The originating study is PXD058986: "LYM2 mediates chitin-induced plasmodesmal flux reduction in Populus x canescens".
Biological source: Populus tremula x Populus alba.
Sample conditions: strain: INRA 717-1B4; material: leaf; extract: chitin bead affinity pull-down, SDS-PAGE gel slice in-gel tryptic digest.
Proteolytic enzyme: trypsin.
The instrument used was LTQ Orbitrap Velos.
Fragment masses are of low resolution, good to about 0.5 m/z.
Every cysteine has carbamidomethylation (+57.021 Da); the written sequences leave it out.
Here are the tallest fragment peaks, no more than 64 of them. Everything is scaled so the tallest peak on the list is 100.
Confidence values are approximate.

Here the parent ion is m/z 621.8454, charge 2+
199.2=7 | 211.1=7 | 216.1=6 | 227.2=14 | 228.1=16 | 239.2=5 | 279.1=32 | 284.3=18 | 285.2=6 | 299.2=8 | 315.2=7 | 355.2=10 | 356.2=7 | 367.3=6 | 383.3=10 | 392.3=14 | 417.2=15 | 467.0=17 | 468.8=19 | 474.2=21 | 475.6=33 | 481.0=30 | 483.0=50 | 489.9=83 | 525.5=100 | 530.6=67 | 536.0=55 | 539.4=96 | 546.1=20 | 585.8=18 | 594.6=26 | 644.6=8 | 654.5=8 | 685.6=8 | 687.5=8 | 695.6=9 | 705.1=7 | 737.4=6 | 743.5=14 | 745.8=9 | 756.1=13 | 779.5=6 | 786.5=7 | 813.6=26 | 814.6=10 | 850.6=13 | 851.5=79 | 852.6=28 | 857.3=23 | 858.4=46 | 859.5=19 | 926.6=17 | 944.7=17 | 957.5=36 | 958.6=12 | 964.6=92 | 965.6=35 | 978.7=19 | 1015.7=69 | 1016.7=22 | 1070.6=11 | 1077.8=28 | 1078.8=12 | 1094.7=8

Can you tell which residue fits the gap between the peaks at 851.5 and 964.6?
The spacing of 113.1 matches leucine or isoleucine (L/I), whose residue mass is 113.1.

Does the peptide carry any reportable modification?
No reportable modification.

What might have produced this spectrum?
- VQAGTTHGVLLF: very high, 99%

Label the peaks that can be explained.
279.1 (y2), 392.3 (y3), 685.6 (y6), 786.5 (y7), 944.7 (y9), 1015.7 (y10), 228.1 (b2), 299.2 (b3), 695.6 (b7), 851.5 (b9), 964.6 (b10), 483.0 (b10^2+), 1077.8 (b11), 539.4 (b11^2+), 926.6 (y9-H2O), 211.1 (b2-NH3), 852.6 (b9 13C), 965.6 (b10 13C), 1016.7 (y10 13C), 1078.8 (b11 13C)